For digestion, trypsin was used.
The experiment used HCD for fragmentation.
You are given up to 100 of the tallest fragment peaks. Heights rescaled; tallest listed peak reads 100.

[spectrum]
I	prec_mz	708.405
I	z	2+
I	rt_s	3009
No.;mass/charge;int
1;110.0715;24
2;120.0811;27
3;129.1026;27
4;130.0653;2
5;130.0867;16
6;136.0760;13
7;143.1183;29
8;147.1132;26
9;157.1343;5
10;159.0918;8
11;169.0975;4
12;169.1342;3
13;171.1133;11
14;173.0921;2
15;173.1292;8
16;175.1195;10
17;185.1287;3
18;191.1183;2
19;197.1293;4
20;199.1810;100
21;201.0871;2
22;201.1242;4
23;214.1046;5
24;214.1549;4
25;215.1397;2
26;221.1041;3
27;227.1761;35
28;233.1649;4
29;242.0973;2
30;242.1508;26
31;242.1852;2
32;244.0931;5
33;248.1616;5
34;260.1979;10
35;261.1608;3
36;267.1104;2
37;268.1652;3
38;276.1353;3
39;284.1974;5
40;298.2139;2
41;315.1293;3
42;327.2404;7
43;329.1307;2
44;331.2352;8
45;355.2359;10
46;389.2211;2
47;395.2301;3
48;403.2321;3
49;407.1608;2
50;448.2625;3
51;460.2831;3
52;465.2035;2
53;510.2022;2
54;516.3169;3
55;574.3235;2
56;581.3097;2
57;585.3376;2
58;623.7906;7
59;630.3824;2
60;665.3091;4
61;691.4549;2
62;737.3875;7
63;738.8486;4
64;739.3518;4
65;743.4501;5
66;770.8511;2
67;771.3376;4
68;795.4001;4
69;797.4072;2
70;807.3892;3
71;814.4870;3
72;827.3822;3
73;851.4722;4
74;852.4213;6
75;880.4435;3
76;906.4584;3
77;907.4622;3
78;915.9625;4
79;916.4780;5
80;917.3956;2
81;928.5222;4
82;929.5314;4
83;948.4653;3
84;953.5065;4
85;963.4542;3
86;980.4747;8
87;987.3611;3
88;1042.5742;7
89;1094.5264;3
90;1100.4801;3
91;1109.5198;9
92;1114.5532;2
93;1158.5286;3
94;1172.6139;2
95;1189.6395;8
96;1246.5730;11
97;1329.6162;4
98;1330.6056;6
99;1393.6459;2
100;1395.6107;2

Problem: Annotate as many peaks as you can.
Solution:
175.1195,y1 +R
403.2321,y3 +VE
516.3169,y4 +I
743.4501,y6 +NL
814.4870,y7 +A
928.5222,y8 +N
1042.5742,y9 +N
1189.6395,y10 +F
227.1761,b2 +IL
1172.6139,y10-NH3
199.1810,a2
120.0811,immonium F
929.5314,y8 M+1

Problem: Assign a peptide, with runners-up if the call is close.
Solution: ILFNNANLIVER (almost certain)
Likely co-fragmented peptide: LIAGIIFM[Oxidation]HEQDYNEALK [z=3] - y1 147.1132, y2 260.1979, b3 298.2139, y3 331.2352, b4 355.2359, y5 574.3235, y6 737.3875, y8 980.4747, y9 1109.5198, y10 1246.5730